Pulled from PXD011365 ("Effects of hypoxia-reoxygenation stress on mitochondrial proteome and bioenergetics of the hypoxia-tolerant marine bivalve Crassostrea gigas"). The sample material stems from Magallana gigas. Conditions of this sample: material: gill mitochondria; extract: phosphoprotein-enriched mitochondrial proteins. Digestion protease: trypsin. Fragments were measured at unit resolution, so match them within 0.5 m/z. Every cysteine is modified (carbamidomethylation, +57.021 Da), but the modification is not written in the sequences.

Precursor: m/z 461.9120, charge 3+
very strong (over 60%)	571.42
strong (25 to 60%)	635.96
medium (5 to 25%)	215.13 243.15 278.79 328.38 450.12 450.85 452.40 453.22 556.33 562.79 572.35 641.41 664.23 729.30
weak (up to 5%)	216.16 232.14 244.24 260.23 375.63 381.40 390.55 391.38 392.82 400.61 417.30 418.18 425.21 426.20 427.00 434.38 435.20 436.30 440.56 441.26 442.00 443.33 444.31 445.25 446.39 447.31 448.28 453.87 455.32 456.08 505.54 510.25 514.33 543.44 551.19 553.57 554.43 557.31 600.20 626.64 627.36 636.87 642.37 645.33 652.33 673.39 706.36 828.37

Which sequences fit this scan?
IENQDEVPGVKR (confidence 99%)

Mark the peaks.
556.33 y5
278.79 y5^2+
328.38 y6^2+
392.82 y7^2+
450.12 y8^2+
514.33 y9^2+
571.42 y10^2+
635.96 y11^2+
243.15 b2
729.30 b6
215.13 a2
557.31 y5 isotope

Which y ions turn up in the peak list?
y5, y6, y7, y8, y9, y10 and y11.

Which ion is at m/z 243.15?
m/z 243.15 = b2; the first 2 residues (IE), charge 1+.